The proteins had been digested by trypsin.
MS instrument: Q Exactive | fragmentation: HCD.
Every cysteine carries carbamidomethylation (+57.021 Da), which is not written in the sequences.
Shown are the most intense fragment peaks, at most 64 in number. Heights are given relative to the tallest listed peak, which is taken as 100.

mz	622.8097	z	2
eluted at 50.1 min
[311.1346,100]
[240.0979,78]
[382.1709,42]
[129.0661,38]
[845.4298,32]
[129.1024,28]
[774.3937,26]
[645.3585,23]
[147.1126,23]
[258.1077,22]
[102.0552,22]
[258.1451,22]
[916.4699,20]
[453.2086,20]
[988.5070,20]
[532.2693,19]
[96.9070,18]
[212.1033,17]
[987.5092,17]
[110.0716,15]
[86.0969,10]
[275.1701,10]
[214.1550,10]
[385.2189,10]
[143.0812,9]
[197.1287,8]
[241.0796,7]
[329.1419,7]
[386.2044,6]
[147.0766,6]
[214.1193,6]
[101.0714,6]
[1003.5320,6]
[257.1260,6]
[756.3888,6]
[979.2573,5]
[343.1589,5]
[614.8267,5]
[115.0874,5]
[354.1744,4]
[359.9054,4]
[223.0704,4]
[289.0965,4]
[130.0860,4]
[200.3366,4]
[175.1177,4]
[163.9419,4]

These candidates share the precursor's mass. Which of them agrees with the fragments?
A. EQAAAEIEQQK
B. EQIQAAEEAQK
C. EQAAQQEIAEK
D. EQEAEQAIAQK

Answer: A
The matched b and y ions number 10 for A, 4 for B, 6 for C and 4 for D.

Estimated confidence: 99%
Peak annotations: {"y(1)": 147.1126, "y(2)": 275.1701, "y(4)": 532.2693, "y(5)": 645.3585, "y(6)": 774.3937, "y(7)": 845.4298, "y(8)": 916.4699, "y(9)": 987.5092, "b(2)": 258.1077, "b(3)": 329.1419, "y(1)-H2O": 129.1024, "y(1)-NH3": 130.0860, "y(2)-NH3": 258.1451, "y(3)-H2O": 385.2189, "y(3)-NH3": 386.2044, "y(6)-H2O": 756.3888, "b(2)-H2O": 240.0979, "b(2)-NH3": 241.0796, "b(3)-H2O": 311.1346, "b(4)-H2O": 382.1709, "b(5)-H2O": 453.2086, "a(1)": 102.0552, "AA-CO internal": 115.0874, "AA internal": 143.0812, "AAA internal": 214.1193, "AAAE internal": 343.1589, "imm. L/I": 86.0969, "imm. Q": 101.0714, "y(9) isotope": 988.5070}